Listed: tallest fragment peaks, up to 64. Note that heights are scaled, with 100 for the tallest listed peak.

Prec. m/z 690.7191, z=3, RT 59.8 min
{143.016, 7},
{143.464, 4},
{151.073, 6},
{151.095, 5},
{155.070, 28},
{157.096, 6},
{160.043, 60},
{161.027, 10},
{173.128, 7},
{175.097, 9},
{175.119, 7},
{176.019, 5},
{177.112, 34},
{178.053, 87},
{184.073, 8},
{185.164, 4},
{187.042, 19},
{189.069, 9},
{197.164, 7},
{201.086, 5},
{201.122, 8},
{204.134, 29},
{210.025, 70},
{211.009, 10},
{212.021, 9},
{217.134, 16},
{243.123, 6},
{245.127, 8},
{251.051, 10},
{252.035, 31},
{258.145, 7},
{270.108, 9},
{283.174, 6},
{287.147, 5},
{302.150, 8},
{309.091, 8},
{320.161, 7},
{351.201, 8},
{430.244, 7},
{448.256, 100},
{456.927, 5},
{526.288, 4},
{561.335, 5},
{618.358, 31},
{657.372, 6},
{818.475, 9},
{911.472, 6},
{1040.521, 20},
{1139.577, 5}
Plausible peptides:
  KLPGDVTEAEVISLGLPFGK	fairly confident, 90%
Mods: none
Elemental formula: C95H156N22O29
Error: -2.6 ppm
Order taken from the database: K1-A9, S13-L14, G19-K20
Peak assignments:
y2: 204.134
y3: 351.201
y4: 448.256
y5: 561.335
y6: 618.358
y8: 818.475
b9: 911.472
b10: 1040.521
b11: 1139.577
y4-H2O: 430.244
SLG internal: 258.145
PGD internal: 270.108
PFG internal: 302.150

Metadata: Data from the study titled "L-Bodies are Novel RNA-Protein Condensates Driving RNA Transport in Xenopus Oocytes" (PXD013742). This sample is of Xenopus laevis origin. The study isolates L-bodies, RNA-protein condensates involved in RNA localization in Xenopus oocytes, and characterizes their proteome. Cross-linked stage II oocyte lysate was separated by size-exclusion chromatography, and void-volume fraction pools were immunoprecipitated with antibodies against an hnRNP protein or Staufen, or with control IgG, for LC-MS/MS. Recorded for this sample: material: oocyte lysate, cross-linked, size-exclusion void-volume fractions; time: stage II oocyte. Proteolysis was carried out with trypsin. Measurements were performed with Q Exactive as the instrument.